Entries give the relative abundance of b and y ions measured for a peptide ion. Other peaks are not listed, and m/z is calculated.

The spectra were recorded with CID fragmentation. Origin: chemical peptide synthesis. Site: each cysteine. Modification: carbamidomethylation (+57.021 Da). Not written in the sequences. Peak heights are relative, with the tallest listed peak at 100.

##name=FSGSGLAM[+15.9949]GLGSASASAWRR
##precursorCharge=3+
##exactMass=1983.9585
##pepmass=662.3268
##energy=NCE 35
235.1077, 7% = b2
259.1533, 1% = y3++
292.1292, 1% = b3
331.2201, 1% = y2
338.1879, 1% = y5++
379.1612, 3% = b4
417.2225, 1% = y7++
436.1827, 1% = b5
452.7410, 1% = y8++
496.2570, 5% = y9++
517.2994, 2% = y3
524.7678, 13% = y10++
549.2667, 7% = b6
581.3098, 7% = y11++
588.3365, 5% = y4
609.8206, 24% = y12++
620.3038, 5% = b7
675.3685, 2% = y5
683.3383, 21% = y13++
718.8568, 82% = y14++
746.4056, 2% = y6
767.3392, 2% = b8
775.3988, 33% = y15++
803.9095, 48% = y16++
833.4377, 3% = y7
847.4256, 22% = y17++
875.9363, 100% = y18++
904.4748, 2% = y8
905.9307, 4% = b19++
919.4523, 38% = y19++
937.4448, 2% = b10
991.5068, 1% = y9
994.4662, 1% = b11
1048.5283, 1% = y10
1081.4983, 1% = b12
1152.5354, 1% = b13
1218.6338, 1% = y12
1239.5674, 1% = b14
1310.6045, 1% = b15
1468.6737, 1% = b17

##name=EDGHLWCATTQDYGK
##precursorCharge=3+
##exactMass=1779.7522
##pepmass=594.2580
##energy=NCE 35
204.1343, 8% = y2
241.6159, 2% = y4++
245.0768, 4% = b2
305.6452, 6% = y5++
356.1690, 22% = y6++
367.1976, 22% = y3
369.6639, 13% = b6++
406.6929, 21% = y7++
439.1572, 7% = b4
442.2114, 8% = y8++
449.6793, 31% = b7++
482.2245, 73% = y4
485.1978, 47% = b8++
522.2267, 22% = y9++
535.7216, 33% = b9++
552.2413, 16% = b5
586.2455, 34% = b10++
610.2831, 53% = y5
615.2664, 15% = y10++
650.2748, 8% = b11++
671.8085, 12% = y11++
707.7883, 12% = b12++
711.3308, 100% = y6
738.3206, 14% = b6
768.8486, 15% = y13++
789.3199, 14% = b13++
812.3785, 75% = y7
826.3621, 8% = y14++
883.4156, 33% = y8
898.3512, 4% = b7
969.3883, 11% = b8
1043.4463, 3% = y9
1070.4360, 6% = b9
1171.4836, 1% = b10
1342.6096, 1% = y11

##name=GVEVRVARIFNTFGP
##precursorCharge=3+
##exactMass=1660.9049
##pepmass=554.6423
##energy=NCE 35
173.0921, 8% = y2
271.1583, 1% = b5++
286.1397, 1% = b3
320.1605, 1% = y3
320.6925, 1% = b6++
356.2110, 1% = b7++
385.2082, 1% = b4
421.2082, 1% = y4
434.2616, 1% = b8++
476.2560, 1% = y8++
490.8036, 1% = b9++
511.7745, 2% = y9++
535.2511, 2% = y5
561.3087, 1% = y10++
564.3378, 2% = b10++
621.3593, 3% = b11++
639.3593, 1% = y11++
640.3777, 1% = b6
671.8831, 9% = b12++
682.3195, 1% = y6
688.8935, 1% = y12++
711.4148, 7% = b7
745.4174, 100% = b13++
753.4148, 4% = y13++
773.9281, 60% = b14++
795.4036, 1% = y7
802.9490, 1% = y14++
867.5159, 1% = b8
951.5047, 1% = y8
980.6000, 1% = b9

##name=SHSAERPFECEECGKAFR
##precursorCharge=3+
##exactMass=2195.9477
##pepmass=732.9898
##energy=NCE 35
225.0982, 100% = b2
261.1634, 8% = y4++
312.1302, 19% = b3
322.1874, 49% = y2
334.6592, 12% = b6++
369.6894, 22% = y6++
383.1674, 14% = b4
383.1855, 14% = b7++
393.2245, 50% = y3
434.2107, 22% = y7++
512.2100, 39% = b5
521.2410, 18% = b9++
521.3195, 18% = y4
578.3409, 74% = y5
578.7473, 74% = y9++
601.2564, 36% = b10++
643.2686, 16% = y10++
665.7776, 57% = b11++
668.3110, 49% = b6
730.2990, 1% = b12++
738.3716, 49% = y6
765.3292, 42% = y12++
765.3638, 42% = b7
810.3143, 26% = b13++
838.8250, 14% = b14++
867.4141, 43% = y7
907.9011, 53% = y14++
912.4323, 14% = b8
996.4567, 24% = y8
1011.9253, 37% = b17++
1041.4749, 37% = b9
1055.4651, 3% = y17++
1156.4874, 25% = y9
1201.5055, 4% = b10
1285.5300, 6% = y10
1330.5481, 16% = b11
1459.5907, 6% = b12
1529.6511, 9% = y12

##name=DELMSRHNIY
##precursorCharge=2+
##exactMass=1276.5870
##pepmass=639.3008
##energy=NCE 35
182.0812, 1% = y1
245.0768, 8% = b2
295.1652, 1% = y2
358.1609, 7% = b3
395.2037, 1% = y6++
409.2082, 1% = y3
435.2003, 5% = b7++
460.7240, 3% = y7++
489.2014, 1% = b4
492.2218, 72% = b8++
517.2660, 12% = y8++
546.2671, 3% = y4
548.7639, 100% = b9++
576.2334, 1% = b5
581.7873, 11% = y9++
702.3682, 3% = y5
732.3345, 5% = b6
789.4002, 12% = y6
869.3934, 10% = b7
920.4407, 9% = y7
983.4363, 4% = b8
1033.5248, 2% = y8
1096.5204, 1% = b9

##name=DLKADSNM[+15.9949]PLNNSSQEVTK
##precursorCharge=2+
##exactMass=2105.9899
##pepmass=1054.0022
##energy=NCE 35
347.2289, 4% = y3
428.2504, 5% = b4
476.2715, 4% = y4
543.2773, 16% = b5
551.2659, 1% = b10++
560.2856, 1% = y10++
604.3301, 4% = y5
608.2874, 3% = b11++
630.3093, 3% = b6
665.3088, 2% = b12++
691.3621, 12% = y6
739.3512, 1% = y13++
744.3522, 6% = b7
752.3408, 1% = b14++
778.3941, 12% = y7
840.3807, 2% = y15++
880.8914, 3% = b16++
891.3876, 15% = b8
892.4371, 23% = y8
930.4257, 2% = b17++
939.9467, 22% = y17++
980.9495, 7% = b18++
996.4888, 61% = y18++
1006.4800, 21% = y9
1101.5245, 10% = b10
1119.5641, 2% = y10
1215.5674, 10% = b11
1216.6168, 100% = y11
1329.6104, 5% = b12
1363.6522, 17% = y12
1416.6423, 5% = b13
1477.6952, 5% = y13
1503.6744, 2% = b14
1564.7272, 23% = y14
1631.7330, 4% = b15
1679.7542, 13% = y15
1750.7913, 13% = y16
1859.8440, 11% = b17
1878.8862, 1% = y17

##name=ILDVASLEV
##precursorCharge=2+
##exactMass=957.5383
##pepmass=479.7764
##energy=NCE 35
227.1754, 1% = b2
247.1288, 47% = y2
342.2024, 11% = b3
360.2129, 9% = y3
512.3079, 1% = b5
518.2820, 1% = y5
599.3399, 20% = b6
617.3505, 100% = y6
712.4240, 17% = b7
732.3774, 1% = y7
841.4666, 66% = b8
845.4615, 1% = y8

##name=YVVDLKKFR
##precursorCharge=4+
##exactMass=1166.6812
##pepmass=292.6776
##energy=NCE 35
161.5973, 1% = y2++
175.1190, 1% = y1
193.4639, 1% = y4+++
225.6448, 2% = y3++
231.1586, 100% = y5+++
263.1390, 7% = b2
269.5009, 1% = y6+++
302.5237, 17% = y7+++
322.1874, 1% = y2
331.8638, 1% = b8+++
335.5466, 16% = y8+++
346.2343, 3% = y5++
359.7103, 1% = b6++
362.2074, 1% = b3
403.7478, 5% = y6++
423.7578, 1% = b7++
450.2823, 1% = y3
453.2820, 2% = y7++
477.2344, 11% = b4
497.2920, 1% = b8++
502.8162, 1% = y8++
578.3773, 1% = y4
590.3184, 1% = b5
691.4614, 1% = y5

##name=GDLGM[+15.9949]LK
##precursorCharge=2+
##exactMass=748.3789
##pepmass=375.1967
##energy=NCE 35
147.1128, 12% = y1
173.0557, 10% = b2
260.1969, 24% = y2
286.1397, 28% = b3
289.1725, 11% = y5++
343.1612, 8% = b4
346.6860, 41% = y6++
407.2323, 9% = y3
464.2537, 100% = y4
490.1966, 6% = b5
577.3378, 11% = y5
603.2807, 4% = b6
692.3647, 1% = y6

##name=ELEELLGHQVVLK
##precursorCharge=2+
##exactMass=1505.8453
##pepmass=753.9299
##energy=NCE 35
243.1339, 4% = b2
260.1969, 10% = y2
359.2653, 10% = y3
362.2292, 1% = y6++
372.1765, 9% = b3
390.7400, 1% = y7++
447.2820, 1% = y8++
458.3337, 7% = y4
461.2375, 1% = b8++
501.2191, 7% = b4
503.8240, 5% = y9++
525.2667, 1% = b9++
568.3453, 16% = y10++
574.8010, 5% = b10++
586.3923, 17% = y5
614.3032, 15% = b5
624.3351, 12% = b11++
632.8666, 21% = y11++
680.8772, 2% = b12++
689.4086, 13% = y12++
723.4512, 26% = y6
727.3873, 12% = b6
780.4727, 100% = y7
784.4087, 4% = b7
893.5567, 61% = y8
921.4677, 10% = b8
1006.6407, 22% = y9
1049.5262, 10% = b9
1135.6833, 11% = y10
1148.5946, 19% = b10
1247.6631, 32% = b11
1264.7260, 6% = y11
1360.7471, 21% = b12
1377.8101, 2% = y12